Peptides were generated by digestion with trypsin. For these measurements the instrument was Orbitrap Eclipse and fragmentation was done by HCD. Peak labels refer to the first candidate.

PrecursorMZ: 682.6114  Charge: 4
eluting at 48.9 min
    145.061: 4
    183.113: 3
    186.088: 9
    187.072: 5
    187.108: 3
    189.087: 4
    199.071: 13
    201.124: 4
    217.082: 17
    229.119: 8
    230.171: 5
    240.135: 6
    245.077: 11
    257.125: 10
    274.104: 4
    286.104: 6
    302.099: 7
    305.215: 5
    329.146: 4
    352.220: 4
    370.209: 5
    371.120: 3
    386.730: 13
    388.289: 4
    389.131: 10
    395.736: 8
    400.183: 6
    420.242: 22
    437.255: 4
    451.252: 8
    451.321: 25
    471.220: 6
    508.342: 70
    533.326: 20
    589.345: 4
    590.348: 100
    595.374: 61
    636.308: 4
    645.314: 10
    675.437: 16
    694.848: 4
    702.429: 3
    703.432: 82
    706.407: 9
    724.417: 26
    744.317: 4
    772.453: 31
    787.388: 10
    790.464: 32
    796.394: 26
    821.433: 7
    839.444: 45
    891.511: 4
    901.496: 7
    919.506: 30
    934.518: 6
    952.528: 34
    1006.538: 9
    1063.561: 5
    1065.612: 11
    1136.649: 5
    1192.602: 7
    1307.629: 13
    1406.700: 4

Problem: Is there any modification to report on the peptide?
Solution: Yes - a TMTpro tag on the N-terminus and a TMTpro tag on K21.

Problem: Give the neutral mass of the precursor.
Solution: 2726.416 Da; that is (m/z − 1.00728) times 4.

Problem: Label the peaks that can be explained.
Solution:
ion	m/z
y1	451.321
y2	508.342
y3	595.374
y4	724.417
y5	839.444
y6	952.528
y7	1065.612
y8	1136.649
b1	420.242
b2	533.326
b3	590.348
b4	703.432
b5	790.464
b6	919.506
b7	1006.538
b8	1063.561
b9	1192.602
b10	1307.629
b11	1406.700
y4-H2O	706.407
y5-H2O	821.433
y6-H2O	934.518
b5-H2O	772.453
b6-H2O	901.496
a4	675.437
a6	891.511
internal-SG	145.061
internal-LS-H2O	183.113
internal-NA	186.088
internal-GE	187.072
internal-SE-CO	189.087
internal-SE-H2O	199.071
internal-LS	201.124
internal-SE	217.082
internal-LD	229.119
internal-ED	245.077
internal-NAA	257.125
internal-ESG	274.104
internal-GED	302.099
internal-DVN	329.146
internal-NAAI	370.209
internal-SGED	389.131
internal-DVNA	400.183
cleaved tag	305.215

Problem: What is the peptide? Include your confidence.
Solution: [+304.2071]-DLGLSESGEDVNAAILDESGK[+304.2071]
Estimated probability: 0.99
Other possibilities: none